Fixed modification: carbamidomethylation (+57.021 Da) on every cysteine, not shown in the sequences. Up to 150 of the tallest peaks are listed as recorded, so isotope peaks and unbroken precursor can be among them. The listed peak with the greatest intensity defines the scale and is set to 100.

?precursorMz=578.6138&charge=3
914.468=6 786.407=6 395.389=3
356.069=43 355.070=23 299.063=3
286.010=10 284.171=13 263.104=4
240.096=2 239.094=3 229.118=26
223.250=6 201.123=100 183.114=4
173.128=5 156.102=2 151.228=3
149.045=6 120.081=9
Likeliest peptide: DLVTDFEQFFAHHK 90%
Modified residues: none
Molecular formula: C81H112N20O23
Precursor mass error: -0.8 ppm
Cleavages seen: 4 of 13
Protein: succinate dehydrogenase (sdhB, A0A060HCL0)
Position in protein: 125-138
Neutral mass: 1732.820 Da
Stretches of unproven order: D1-L2, V3-E7, F9-H12, H13-K14
Matched peaks: a2+ = 201.123, b2+ = 229.118, y2+ = 284.171, immonium F = 120.081, y6+ = 786.407, y7+ = 914.468, internal DF = 263.104

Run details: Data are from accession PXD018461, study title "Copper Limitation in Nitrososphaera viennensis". Sampled organism(s): Nitrososphaera viennensis EN76. Recorded for this sample: strain: EN76; material: cells; treatment: copper limitation (TETA chelator); time: 13 days; extract: TRIzol protein extract. Peptides were produced with trypsin as the protease. Recorded on Q Exactive Plus. Processing: isotope clusters collapsed and converted to charge 1; other peaks left as measured.